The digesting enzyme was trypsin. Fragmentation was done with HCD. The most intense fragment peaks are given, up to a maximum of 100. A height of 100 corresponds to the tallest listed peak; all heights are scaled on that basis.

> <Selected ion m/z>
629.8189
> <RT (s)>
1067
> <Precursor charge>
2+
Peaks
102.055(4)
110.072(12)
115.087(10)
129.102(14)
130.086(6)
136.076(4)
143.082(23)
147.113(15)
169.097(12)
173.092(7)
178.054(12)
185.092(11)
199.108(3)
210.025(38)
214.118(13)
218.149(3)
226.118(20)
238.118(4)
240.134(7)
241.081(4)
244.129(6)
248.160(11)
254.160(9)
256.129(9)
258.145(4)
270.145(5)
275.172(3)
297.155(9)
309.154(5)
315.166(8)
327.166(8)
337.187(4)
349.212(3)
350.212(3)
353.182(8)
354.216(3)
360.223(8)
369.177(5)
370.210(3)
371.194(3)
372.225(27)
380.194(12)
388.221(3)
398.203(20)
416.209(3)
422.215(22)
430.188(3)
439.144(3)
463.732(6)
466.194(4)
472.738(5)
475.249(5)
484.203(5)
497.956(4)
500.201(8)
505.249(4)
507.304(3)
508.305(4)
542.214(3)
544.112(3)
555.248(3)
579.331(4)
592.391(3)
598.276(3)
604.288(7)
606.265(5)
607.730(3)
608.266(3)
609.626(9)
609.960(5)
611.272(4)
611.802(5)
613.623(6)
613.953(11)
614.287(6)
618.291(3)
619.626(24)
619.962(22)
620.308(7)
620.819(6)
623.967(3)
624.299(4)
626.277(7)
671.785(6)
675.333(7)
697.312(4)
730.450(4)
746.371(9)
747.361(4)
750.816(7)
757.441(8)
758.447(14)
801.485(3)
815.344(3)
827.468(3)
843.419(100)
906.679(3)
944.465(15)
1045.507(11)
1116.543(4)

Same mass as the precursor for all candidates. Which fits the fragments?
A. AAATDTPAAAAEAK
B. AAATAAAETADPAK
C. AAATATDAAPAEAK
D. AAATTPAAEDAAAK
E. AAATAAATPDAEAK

Final answer: D, AAATTPAAEDAAAK.

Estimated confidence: high
Peaks accounted for: imm(E) at 102.06 | a2 at 115.09 | y1-18 at 129.10 | y1-17 at 130.09 | b2 at 143.08 | y1 at 147.11 | b3 at 214.12 | y2 at 218.15 | internal AAT-18 at 226.12 | internal PAA at 240.13 | internal AAT at 244.13 | internal TPA at 270.15 | b4-18 at 297.16 | b4 at 315.17 | y4 at 360.22 | internal PAAE at 369.18 | internal ATTP at 371.19 | a5 at 388.22 | b5-18 at 398.20 | b5 at 416.21 | y9^2 at 422.22 | y10-18^2 at 463.73 | y10^2 at 472.74 | y5 at 475.25 | internal PAAED at 484.20 | y6 at 604.29 | parent-18^2 at 620.82 | y7 at 675.33 | y8 at 746.37 | y9 at 843.42 | y10 at 944.47 | y11 at 1045.51 | y12 at 1116.54